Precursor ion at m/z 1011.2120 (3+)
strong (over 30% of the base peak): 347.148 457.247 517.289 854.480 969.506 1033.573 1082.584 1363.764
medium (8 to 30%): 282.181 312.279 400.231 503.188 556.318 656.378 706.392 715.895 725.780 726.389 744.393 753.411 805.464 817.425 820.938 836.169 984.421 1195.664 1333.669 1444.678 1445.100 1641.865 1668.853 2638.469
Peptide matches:
* LREGLHVLDLGSGTGYPALLDAQVVGPAGR, probability 90%
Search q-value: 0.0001
Species: Nitrospira moscoviensis
Precursor neutral mass: 3030.614 Da
Residues the ladder does not order: L1-H6, L8-D9, L10-G15, P17-A18, A22-V24, P27-R30
Assignments: 400.231 y4 | 457.247 y5 | 556.318 y6 | 854.480 y9 | 969.506 y10 | 1082.584 y11 | 1195.664 y12 | 1363.764 y14 | 706.392 b6 | 805.464 b7 | 1033.573 b9 | 517.289 b9²⁺ | 753.411 b15²⁺ | 1668.853 b16 | 715.895 b14-H2O²⁺ | 744.393 b15-H2O²⁺ | 282.181 PAL internal

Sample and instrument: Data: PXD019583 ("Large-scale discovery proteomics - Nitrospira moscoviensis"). Biological source: Nitrospira moscoviensis. Experimental condition: run type: fraction series; strain: M-1; genome: NZ_CP011801.1; material: cells; medium: NOB mineral salts medium with nitrite; setting: membrane bioreactor, steady state; extract: soluble protein fraction, high pH reversed-phase fractionated; fraction: high pH fraction 7. Proteins were cut into peptides with trypsin. Measurements were performed with Q Exactive as the instrument.